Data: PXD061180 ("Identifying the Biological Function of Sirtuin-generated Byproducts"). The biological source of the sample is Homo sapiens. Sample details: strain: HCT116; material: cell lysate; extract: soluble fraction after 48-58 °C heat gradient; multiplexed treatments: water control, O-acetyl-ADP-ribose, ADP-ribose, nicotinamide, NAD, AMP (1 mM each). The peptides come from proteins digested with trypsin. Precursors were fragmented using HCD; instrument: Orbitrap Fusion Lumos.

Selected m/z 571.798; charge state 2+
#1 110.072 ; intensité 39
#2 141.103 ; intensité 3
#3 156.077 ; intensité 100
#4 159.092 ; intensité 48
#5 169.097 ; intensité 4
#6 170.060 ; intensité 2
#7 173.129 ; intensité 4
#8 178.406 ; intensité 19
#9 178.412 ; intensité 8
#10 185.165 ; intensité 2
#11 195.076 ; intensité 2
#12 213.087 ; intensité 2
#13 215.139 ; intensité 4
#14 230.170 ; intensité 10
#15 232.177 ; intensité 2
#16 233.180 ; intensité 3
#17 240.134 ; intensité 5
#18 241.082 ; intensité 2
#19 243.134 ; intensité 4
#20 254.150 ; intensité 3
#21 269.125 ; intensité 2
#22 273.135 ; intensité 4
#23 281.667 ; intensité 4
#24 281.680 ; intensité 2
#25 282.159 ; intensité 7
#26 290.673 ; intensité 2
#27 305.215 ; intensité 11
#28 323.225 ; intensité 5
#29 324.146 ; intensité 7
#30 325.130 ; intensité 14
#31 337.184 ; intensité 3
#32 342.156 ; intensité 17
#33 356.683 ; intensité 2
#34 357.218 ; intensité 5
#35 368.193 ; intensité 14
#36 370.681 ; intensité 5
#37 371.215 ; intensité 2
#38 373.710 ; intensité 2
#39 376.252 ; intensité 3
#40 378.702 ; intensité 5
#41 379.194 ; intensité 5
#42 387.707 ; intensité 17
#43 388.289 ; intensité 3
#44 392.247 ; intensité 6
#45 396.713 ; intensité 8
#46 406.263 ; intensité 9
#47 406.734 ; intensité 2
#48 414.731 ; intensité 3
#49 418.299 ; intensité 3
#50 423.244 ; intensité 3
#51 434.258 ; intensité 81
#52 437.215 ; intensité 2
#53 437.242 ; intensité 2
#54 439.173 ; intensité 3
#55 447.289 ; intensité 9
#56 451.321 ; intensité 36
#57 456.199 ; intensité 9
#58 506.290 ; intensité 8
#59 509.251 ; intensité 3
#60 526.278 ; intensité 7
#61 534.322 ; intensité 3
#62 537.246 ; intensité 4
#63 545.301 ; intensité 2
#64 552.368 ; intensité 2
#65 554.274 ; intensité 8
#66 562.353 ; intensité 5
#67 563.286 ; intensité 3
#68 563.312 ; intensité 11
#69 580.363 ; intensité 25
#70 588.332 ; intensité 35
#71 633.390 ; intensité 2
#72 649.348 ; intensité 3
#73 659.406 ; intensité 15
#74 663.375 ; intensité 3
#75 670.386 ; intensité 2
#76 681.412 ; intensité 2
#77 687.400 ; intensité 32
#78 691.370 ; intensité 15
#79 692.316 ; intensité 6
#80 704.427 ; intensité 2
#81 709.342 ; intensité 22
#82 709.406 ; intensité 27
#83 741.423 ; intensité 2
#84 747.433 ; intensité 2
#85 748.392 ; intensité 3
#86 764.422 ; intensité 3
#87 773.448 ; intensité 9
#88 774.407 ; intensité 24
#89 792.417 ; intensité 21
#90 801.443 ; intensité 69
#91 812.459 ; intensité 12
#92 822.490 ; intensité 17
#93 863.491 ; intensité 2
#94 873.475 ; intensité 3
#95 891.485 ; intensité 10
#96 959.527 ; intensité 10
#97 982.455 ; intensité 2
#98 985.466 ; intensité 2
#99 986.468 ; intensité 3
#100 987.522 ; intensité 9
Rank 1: [+304.2071]-EPGVNWH
Estimated confidence: fairly high
Elemental formula: C46[13C]7H76N12[15N]2O14
Calculated mass: 1141.5841 Da
Bond coverage: 5 of 6
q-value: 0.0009
Protein's organism: Homo sapiens
Fragment annotation:
110.072 → H immonium
156.077 → y(1)
159.092 → W immonium
254.150 → internal PGV
305.215 → cleaved tag
324.146 → y(2)-H2O
342.156 → y(2)
368.193 → internal PGVN
406.263 → a(1)
434.258 → b(1)
439.173 → y(3)-NH3
456.199 → y(3)
554.274 → internal PGVNW
563.286 → parent-NH3(2+)
588.332 → b(3)
659.406 → a(4)
687.400 → b(4)
692.316 → y(6)-NH3
709.342 → y(6)
773.448 → a(5)
801.443 → b(5)
959.527 → a(6)
987.522 → b(6)